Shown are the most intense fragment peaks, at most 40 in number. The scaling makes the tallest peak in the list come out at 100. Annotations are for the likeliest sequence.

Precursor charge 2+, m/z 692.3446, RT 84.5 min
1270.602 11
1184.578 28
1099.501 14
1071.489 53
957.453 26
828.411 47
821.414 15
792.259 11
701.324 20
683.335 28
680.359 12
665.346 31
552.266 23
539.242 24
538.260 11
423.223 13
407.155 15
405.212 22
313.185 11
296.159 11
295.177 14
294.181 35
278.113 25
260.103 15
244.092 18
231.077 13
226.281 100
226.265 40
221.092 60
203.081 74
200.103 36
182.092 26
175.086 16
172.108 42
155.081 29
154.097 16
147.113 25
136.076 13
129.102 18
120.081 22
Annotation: 120.081 -> imm F, 129.102 -> y1-H2O, 136.076 -> imm Y, 147.113 -> y1, 172.108 -> a2, 182.092 -> b2-H2O, 200.103 -> b2, 244.092 -> int(NE), 294.181 -> y2, 295.177 -> b3-H2O, 296.159 -> b3-NH3, 313.185 -> b3, 405.212 -> y3-H2O, 407.155 -> int(NEY), 423.223 -> y3, 538.260 -> b5-H2O, 539.242 -> b5-NH3, 552.266 -> y4, 665.346 -> y5, 683.335 -> precursor-H2O^2, 701.324 -> b6-H2O, 828.411 -> y6, 957.453 -> y7, 1071.489 -> y8, 1184.578 -> y9
Best candidate: QAINEYLEEFK (secure)
Chemical formula: C63H94N14O21
Precursor mass error: +2.1 ppm
Intensity explained: 58%
Bond coverage: 9 of 10
Protein: ATP synthase subunit alpha, chloroplastic (atpA, P26526)
Location: 492-502
Species: Chlamydomonas reinhardtii
Order not shown by the fragments: Q1-A2

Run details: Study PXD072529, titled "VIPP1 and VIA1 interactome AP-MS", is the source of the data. Species in the dataset: Synechocystis sp. PCC 6803 and Chlamydomonas reinhardtii. Sample details: extract: co-immunoprecipitation eluate, in-gel trypsin digest. Proteins were subjected to digestion with trypsin. MS/MS fragmentation: HCD.